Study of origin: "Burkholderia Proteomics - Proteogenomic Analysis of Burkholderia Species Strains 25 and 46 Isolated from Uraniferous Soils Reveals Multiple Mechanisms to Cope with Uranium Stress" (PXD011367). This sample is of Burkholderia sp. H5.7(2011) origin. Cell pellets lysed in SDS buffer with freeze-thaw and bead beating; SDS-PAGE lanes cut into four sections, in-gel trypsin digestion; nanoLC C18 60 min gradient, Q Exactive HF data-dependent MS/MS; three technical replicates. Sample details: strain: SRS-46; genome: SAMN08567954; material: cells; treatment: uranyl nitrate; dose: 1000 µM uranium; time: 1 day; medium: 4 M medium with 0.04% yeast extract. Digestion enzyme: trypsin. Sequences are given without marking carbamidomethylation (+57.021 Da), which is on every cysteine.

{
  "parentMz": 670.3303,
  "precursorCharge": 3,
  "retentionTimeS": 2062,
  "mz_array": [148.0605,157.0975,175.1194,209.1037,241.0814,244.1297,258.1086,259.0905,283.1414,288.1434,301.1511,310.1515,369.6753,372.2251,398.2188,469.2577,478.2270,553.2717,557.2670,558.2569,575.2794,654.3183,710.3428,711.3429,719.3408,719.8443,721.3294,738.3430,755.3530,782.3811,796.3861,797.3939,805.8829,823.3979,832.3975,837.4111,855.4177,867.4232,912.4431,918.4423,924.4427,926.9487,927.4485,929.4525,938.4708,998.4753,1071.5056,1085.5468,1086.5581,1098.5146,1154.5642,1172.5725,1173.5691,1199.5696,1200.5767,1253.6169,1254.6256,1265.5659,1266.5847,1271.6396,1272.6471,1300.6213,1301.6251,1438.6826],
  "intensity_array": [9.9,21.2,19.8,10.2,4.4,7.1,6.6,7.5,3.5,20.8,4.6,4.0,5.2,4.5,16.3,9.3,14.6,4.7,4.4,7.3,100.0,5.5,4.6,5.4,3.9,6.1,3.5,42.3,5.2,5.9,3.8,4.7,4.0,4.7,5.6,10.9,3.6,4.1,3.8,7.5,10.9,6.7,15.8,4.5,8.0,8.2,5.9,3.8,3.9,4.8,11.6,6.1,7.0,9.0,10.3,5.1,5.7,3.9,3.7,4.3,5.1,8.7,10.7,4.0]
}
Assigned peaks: 175.1194: y1 +R | 478.2270: y4 +STD | 575.2794: y5 +P | 288.1434: y5^2+ | 738.3430: y6 +Y | 369.6753: y6^2+ | 837.4111: y7 +V | 924.4427: y8 +S | 1071.5056: y9 +F | 1199.5696: y11 +GA | 1300.6213: y12 +T | 719.3408: y13^2+ +H | 926.9487: y18^2+ | 157.0975: b2 +GV | 244.1297: b3 +S | 301.1511: b4 +G | 938.4708: b11 | 1085.5468: b12 +F | 1172.5725: b13 +S | 1271.6396: b14 +V | 557.2670: y5-18 | 558.2569: y5-17 | 710.3428: y13-18^2+ | 796.3861: y15-18^2+ | 283.1414: b4-18 | 1154.5642: b13-18 | 209.1037: int(AH) | 310.1515: int(TAH) | 719.8443: y13^2+ isotope | 1086.5581: b12 isotope | 1173.5691: b13 isotope | 1200.5767: y11 isotope | 1272.6471: b14 isotope | 1301.6251: y12 isotope
Leading candidate: GVSGVTAHTGAFSVYPSTDR
Est. probability: 99%
Chemical formula: C87H133N25O30 | Precursor error: +2.0 ppm | Cleavages seen: 13 of 19 | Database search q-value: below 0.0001 | Precursor neutral mass: 2007.969 Da | Residues whose order the peaks leave open: G1-V2, V5-A7, G10-A11, S17-D19